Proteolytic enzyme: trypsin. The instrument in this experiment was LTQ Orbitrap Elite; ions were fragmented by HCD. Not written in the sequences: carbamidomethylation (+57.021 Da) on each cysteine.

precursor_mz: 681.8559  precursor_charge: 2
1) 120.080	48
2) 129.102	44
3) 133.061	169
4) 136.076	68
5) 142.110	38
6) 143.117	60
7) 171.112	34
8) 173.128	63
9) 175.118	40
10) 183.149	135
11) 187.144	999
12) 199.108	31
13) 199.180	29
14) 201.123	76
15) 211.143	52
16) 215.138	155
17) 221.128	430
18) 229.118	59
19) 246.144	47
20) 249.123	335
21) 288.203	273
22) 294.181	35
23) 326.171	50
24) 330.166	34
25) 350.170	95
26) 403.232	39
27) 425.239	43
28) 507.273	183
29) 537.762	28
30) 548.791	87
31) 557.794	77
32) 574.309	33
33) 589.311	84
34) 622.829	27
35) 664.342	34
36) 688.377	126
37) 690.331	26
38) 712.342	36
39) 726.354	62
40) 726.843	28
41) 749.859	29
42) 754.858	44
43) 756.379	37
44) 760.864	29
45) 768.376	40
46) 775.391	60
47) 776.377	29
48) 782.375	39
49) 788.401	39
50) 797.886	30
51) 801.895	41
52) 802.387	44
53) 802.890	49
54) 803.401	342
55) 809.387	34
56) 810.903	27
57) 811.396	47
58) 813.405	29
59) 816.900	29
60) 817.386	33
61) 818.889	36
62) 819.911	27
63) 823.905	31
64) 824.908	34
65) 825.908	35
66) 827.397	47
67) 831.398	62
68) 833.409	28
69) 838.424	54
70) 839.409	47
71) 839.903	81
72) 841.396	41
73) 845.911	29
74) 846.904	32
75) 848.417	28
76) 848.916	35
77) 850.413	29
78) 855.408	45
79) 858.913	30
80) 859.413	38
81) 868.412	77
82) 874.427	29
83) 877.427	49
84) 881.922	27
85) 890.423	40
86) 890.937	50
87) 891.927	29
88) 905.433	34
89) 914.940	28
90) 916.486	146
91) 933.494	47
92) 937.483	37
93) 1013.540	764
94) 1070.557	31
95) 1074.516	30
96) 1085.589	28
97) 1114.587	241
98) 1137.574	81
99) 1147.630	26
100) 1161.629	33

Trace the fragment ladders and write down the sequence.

The precursor m/z of 681.8559 at charge 2+ translates to a neutral mass of 1361.697 Da.

y series | from C-terminus | start H2O + H+ (19.018):
y1 175.118: +156.100 = R
y2 288.203: +113.085 = L/I
y3 403.232: +115.029 = D
y4 589.311: +186.079 = W
y5 688.377: +99.066 = V
y6 803.401: +115.024 = D
y7 916.486: +113.085 = L/I
y8 1013.540: +97.054 = P
y9 1114.587: +101.047 = T
The last y ion falls 248.12 short of MH+, which corresponds to possibly F + T

b series read N-terminus first; origin at a proton (1.007):
b2 249.123: +248.116 = possibly F + T
b3 350.170: +101.047 = T

From these steps alone: [248.116]TPLDVWDLR. Each L may be isoleucine.

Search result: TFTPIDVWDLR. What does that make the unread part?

248.116: TF, 248.116 by calculation
The peptide's calculated mass is 1361.698 Da.

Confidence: high, 99%
Ion assignments:
120.080 → imm. F
171.112 → internal TP-CO
175.118 → y1+
183.149 → internal PI-CO
199.108 → internal TP
201.123 → internal ID-CO
211.143 → internal PI
221.128 → a2+
229.118 → internal ID
249.123 → b2+
288.203 → y2+
326.171 → internal PID
350.170 → b3+
403.232 → y3+
425.239 → internal PIDV
507.273 → y8++
548.791 → y9-H2O++
557.794 → y9++
589.311 → y4+
688.377 → y5+
803.401 → y6+
916.486 → y7+
1013.540 → y8+
1114.587 → y9+